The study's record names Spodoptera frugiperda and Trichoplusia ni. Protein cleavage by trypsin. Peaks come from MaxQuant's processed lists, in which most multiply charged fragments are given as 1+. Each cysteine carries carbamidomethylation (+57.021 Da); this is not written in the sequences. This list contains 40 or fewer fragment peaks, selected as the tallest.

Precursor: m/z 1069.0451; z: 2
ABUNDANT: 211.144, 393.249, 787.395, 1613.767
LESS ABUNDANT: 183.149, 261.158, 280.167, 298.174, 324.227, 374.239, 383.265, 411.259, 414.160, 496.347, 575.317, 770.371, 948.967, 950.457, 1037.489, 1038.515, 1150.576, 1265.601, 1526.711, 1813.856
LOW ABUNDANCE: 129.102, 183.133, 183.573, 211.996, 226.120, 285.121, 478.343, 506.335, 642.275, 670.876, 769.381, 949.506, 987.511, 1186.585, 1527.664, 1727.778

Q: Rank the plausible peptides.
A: LPLSISNFDLSYPDNSLNK - secure, 99%

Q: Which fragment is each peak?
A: 129.102 = y1-H2O; 183.149 = a2; 211.144 = b2; 261.158 = y2; 280.167 = int. PLS-H2O; 298.174 = int. PLS; 324.227 = b3; 374.239 = y3; 383.265 = a4; 393.249 = b4-H2O; 411.259 = b4; 414.160 = int. PDNS; 506.335 = b5-H2O; 575.317 = y5; 769.381 = y7-H2O; 770.371 = y7-NH3; 787.395 = y7; 950.457 = y8; 987.511 = b9; 1037.489 = y9; 1150.576 = y10; 1265.601 = y11; 1526.711 = y13; 1813.856 = y16

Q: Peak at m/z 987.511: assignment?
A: Peak m/z 987.511 -> b9: the first 9 residues (LPLSISNFD), charge 1+.

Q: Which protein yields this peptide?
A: Tudor and KH domain-containing protein homolog isoform X1 (LOC113508036, A0A7E5X0U6, Trichoplusia ni), residues 525 to 543.

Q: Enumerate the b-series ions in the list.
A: b2, b3, b4 and b9.